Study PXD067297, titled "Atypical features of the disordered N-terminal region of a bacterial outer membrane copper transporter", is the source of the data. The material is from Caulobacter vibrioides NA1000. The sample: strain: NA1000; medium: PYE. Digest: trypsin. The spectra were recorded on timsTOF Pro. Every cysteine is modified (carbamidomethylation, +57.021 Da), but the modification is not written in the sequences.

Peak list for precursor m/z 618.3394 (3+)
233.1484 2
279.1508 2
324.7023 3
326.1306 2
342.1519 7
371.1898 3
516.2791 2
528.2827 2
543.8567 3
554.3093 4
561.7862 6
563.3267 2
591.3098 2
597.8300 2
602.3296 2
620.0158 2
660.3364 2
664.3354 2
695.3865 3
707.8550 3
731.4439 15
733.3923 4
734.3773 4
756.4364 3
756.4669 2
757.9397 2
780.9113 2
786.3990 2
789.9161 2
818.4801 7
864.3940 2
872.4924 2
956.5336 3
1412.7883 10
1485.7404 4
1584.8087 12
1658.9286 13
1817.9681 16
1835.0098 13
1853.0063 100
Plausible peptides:
- GHFVLSSGLHSPVFLQK, probability 99%
Mods: none
Calculated mass: 1851.9996 Da
Precursor mass error: -1.7 ppm
From protein: Orotate phosphoribosyltransferase (pyrE, B8H621)
Residues: 19-35
Organism: Caulobacter vibrioides
Measured neutral mass: 1851.996 Da
Specificity: one end was not made by the enzyme
Annotated peaks:
- 1853.0063: p
- 731.4439: y6
- 1658.9286: y15
- 1412.7883: y13
- 818.4801: y7
- 342.1519: b3
- 561.7862: b11++
- 733.3923: b14++
- 554.3093: b5
- 756.4364: y14++
- 597.8300: y11-H2O++
- 563.3267: y10++
- 789.9161: b15++
- 780.9113: b15-H2O++